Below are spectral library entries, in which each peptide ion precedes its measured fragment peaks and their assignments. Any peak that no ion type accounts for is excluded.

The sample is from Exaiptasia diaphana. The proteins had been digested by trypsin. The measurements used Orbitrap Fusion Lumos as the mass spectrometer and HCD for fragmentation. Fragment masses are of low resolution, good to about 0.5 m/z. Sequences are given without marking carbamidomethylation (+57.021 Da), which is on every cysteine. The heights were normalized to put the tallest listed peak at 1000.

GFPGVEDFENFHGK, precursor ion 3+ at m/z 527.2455
120.09:1000 <imm F>
129.10:689 <y1-H2O>
147.09:311 <y1>
177.05:903 <a2>
187.07:195 <b2-H2O or y2-NH3>
204.11:296 <y2>
341.14:224 <y3>
440.15:175 <b5-H2O or y7^2>
602.15:290 <y5>
611.35:175 <y10^2 or b11-H2O^2>
640.03:333 <y11^2>
688.41:930 <y12^2>
731.28:200 <y6>
878.35:171 <y7>
993.31:185 <y8>
1122.37:215 <y9>
Confidence: 99%

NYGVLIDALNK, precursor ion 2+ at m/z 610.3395
129.07:821 <y1-H2O>
136.06:723 <imm Y>
147.15:436 <y1>
244.10:359 <y2-NH3>
250.11:1000 <a2>
261.13:425 <y2>
278.11:674 <b2>
335.11:486 <b3>
445.17:293 <y4>
560.27:397 <y5>
673.33:446 <y6>
786.33:658 <y7>
787.30:393 <y7+i>
942.40:919 <y9>
943.39:565 <y9+i>
Confidence: 99%